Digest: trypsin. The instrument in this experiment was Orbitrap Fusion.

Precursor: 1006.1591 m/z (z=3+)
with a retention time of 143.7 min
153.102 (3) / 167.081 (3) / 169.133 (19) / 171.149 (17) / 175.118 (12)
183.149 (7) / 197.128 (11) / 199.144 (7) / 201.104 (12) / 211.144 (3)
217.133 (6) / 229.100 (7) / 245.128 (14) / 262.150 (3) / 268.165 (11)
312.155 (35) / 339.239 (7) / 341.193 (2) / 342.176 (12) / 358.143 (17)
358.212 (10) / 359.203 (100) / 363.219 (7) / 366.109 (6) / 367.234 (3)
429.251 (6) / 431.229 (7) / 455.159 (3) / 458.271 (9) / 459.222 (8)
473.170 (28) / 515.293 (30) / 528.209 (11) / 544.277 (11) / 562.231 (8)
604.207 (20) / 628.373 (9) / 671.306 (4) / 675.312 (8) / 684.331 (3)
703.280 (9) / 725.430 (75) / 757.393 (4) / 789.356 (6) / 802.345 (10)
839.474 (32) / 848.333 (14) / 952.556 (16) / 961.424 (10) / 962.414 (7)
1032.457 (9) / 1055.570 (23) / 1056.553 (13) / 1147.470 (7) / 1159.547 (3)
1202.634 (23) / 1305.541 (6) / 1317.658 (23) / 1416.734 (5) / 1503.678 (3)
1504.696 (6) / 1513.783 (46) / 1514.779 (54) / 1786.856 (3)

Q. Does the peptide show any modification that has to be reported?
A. No, nothing to report.

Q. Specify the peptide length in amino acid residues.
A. A total of 28 residues.

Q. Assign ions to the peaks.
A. 175.12 = y1, 262.15 = y2, 359.20 = y3, 458.27 = y4, 515.29 = y5, 628.37 = y6, 725.43 = y7, 363.22 = y7++, 839.47 = y8, 952.56 = y9, 1055.57 = y10, 1202.63 = y11, 1317.66 = y12, 1416.73 = y13, 1513.78 = y14, 757.39 = y14++, 199.14 = b2, 671.31 = b6, 802.35 = b7, 1159.55 = b10, 1503.68 = b14, 341.19 = y3-H2O, 342.18 = y3-NH3, 171.15 = a2, 169.13 = VP-CO internal, 183.15 = PL-CO internal, 197.13 = VP internal, 201.10 = PM-CO internal, 211.14 = PL internal, 217.13 = PF-CO internal, 229.10 = PM internal, 245.13 = PF internal, 268.17 = PLG internal, 312.16 = PVD internal, 358.14 = PME internal, 358.21 = PFL internal, 366.11 = DFC internal, 367.23 = PLGV internal, 429.25 = PFLA internal, 459.22 = PVDF internal, 473.17 = PMED internal, 544.28 = PFLAD internal, 562.23 = PVDFC internal, 604.21 = PMEDM internal, 675.31 = PVDFCL internal, 1514.78 = y14 iso1

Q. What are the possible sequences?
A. VVPMEDMPFLADGTPVDFCLNPLGVPSR, 0.99

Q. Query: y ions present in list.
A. y1, y2, y3, y4, y5, y6, y7, y8, y9, y10, y11, y12, y13 and y14.

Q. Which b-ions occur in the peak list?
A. b2, b6, b7, b10 and b14.